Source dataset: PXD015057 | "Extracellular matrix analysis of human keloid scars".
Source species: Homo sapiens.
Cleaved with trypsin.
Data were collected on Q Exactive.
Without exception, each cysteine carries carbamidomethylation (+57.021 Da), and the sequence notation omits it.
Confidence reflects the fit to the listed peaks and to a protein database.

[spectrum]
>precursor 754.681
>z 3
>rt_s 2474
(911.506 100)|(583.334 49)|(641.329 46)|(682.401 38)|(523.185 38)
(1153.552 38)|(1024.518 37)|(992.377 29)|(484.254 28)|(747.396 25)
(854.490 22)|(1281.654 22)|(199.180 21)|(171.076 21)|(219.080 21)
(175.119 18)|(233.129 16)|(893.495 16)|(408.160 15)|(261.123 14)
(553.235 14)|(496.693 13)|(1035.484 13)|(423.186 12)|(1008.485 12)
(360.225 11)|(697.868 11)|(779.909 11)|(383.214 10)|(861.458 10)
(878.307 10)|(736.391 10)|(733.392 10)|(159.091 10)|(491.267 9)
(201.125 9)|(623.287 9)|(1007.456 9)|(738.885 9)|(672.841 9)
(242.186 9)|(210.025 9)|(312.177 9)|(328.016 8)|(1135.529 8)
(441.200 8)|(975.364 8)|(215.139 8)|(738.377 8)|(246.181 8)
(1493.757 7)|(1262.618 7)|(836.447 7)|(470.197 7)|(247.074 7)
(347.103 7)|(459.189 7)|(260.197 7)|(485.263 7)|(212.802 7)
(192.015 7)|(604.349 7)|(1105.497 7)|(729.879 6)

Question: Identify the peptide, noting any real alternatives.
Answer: DMPYM(+15.99)DPSGNNLGTAVVTAHR
Estimated confidence: high, 95%

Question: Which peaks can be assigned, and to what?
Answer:
- y1, 175.119
- a2, 219.080
- b2, 247.074
- y2, 312.177
- y3, 383.214
- int. PYM(+15.99), 408.160
- int. PSGNN, 470.197
- int. PYM(+15.99)D, 523.185
- y5, 583.334
- y6, 682.401
- y15-NH3 2+, 738.885
- y15 2+, 747.396
- y8, 854.490
- y9-H2O, 893.495
- y9, 911.506
- y19 2+, 1008.485

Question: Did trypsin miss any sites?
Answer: None present.

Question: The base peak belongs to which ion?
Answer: At m/z 911.506: y9, corresponding to the last 9 residues (GTAVVTAHR), charge 1+.